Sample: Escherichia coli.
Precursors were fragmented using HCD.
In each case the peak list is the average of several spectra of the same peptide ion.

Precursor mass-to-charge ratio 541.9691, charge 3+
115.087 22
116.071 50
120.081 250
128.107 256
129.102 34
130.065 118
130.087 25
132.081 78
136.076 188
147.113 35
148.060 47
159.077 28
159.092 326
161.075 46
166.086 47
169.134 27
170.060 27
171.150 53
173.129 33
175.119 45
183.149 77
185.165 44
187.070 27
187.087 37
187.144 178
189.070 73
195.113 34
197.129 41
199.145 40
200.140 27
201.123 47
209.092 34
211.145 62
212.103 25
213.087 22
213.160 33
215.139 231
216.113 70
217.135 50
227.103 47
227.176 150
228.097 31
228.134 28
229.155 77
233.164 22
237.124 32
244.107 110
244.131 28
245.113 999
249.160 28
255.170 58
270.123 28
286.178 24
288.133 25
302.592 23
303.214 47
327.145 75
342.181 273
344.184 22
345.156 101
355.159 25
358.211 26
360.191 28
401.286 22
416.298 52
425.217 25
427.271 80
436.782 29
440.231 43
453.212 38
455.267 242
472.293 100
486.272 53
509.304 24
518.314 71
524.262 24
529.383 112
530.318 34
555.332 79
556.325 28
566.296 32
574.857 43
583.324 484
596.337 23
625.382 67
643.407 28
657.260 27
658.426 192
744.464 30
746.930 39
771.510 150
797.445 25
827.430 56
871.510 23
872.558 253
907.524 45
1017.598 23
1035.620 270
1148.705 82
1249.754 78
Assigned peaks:
147.113 y1+
303.214 y2+
416.298 y3+
529.383 y4+
658.426 y5+
771.510 y6+
872.558 y7+
436.782 y7++
1035.620 y8+
518.314 y8++
1148.705 y9+
574.857 y9++
1249.754 y10+
625.382 y10++
746.930 y12++
189.070 b2+
129.102 y1-H2O+
130.087 y1-NH3+
200.140 y3-NH3++
509.304 y8-H2O++
161.075 a2+
327.145 int. GWT-H2O
344.184 int. TLE
345.156 int. GWT
136.076 imm Y
159.092 imm W
Rank 1: MGWTLYTLELLRK (firm, 99%)
Mods: none
Chemical formula: C76H122N18O19S
Theoretical neutral mass: 1622.8854 Da
Backbone bonds with an ion: 12 of 12